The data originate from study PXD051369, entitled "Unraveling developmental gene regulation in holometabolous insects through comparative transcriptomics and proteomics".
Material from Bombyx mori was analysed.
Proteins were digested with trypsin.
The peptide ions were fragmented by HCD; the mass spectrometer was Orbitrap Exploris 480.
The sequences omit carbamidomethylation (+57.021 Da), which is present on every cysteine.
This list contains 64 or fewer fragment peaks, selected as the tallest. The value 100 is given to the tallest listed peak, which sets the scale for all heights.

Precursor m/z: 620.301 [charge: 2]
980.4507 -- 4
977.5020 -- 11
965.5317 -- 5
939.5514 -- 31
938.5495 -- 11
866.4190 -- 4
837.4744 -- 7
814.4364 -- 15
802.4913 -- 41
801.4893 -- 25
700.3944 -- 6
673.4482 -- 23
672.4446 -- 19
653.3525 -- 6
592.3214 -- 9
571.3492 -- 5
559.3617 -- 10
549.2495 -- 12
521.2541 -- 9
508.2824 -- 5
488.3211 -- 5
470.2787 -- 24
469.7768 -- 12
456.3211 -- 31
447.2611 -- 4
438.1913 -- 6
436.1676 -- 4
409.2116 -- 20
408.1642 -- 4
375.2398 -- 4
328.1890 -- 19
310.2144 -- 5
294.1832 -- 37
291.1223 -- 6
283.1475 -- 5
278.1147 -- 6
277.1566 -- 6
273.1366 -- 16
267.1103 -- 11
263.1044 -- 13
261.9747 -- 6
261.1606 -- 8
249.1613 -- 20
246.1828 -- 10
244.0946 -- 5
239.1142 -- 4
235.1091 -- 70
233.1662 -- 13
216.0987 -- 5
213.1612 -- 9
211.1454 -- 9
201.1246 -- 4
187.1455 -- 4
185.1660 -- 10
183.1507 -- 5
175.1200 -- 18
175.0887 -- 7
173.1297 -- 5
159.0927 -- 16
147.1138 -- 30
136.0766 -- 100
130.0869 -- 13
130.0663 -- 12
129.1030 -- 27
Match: DFYNEDPLVK (confidence 0.99)
PTMs: none; Monoisotopic mass: 1238.5819 Da; Matched intensity: 37%; Cleavages seen: 7 of 9; Protein: RNA helicase (101735665, A0A8R2AQP5); Protein positions: 198-207
Peak labels: [(147.1138, "y1 +K"), (246.1828, "y2 +V"), (456.3211, "y4 +PL"), (571.3492, "y5 +D"), (700.3944, "y6 +E"), (814.4364, "y7 +N"), (977.5020, "y8 +Y"), (263.1044, "b2 +DF"), (129.1030, "y1-H2O"), (130.0869, "y1-NH3"), (235.1091, "a2"), (310.2144, "int(PLV)"), (136.0766, "imm. Y")]